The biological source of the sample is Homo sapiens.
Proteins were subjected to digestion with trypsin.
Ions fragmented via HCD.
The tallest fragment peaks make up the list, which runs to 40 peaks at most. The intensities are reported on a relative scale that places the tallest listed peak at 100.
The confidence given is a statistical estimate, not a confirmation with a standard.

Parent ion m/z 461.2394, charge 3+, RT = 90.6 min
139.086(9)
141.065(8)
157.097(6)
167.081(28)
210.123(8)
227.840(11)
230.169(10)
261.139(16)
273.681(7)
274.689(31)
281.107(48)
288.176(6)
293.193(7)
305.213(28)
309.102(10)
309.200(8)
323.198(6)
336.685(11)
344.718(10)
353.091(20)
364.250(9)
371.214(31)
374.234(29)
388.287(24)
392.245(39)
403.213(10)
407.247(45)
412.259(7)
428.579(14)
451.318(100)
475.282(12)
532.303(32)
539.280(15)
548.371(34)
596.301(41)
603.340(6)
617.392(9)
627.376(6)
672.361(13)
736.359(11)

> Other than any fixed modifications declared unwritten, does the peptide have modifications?
Yes, it bears a TMTpro tag on the N-terminus, oxidation on M2, phosphorylation on S5 and a TMTpro tag on K7.

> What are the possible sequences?
(+304.21)-SM(+15.99)GAS(+79.97)PK(+304.21)
Chance of being right: 0.99

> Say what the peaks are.
274.689 (y2++), 305.213 (whole tag), 309.200 (y3-H3PO4++), 344.718 (y4-H3PO4++), 364.250 (a1+), 392.245 (b1+), 428.579 (p-H3PO4+++), 451.318 (y1+), 475.282 (b2-CH4SO+), 532.303 (b3-CH4SO+), 539.280 (b2+), 548.371 (y2+), 596.301 (b3+), 603.340 (b4-CH4SO+), 617.392 (y3-H3PO4+), 736.359 (b5-H3PO4+)

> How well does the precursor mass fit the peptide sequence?
The computed m/z is 461.2396; the error is therefore -0.4 ppm.

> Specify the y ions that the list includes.
y1 and y2.

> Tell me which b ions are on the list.
b1, b2 and b3.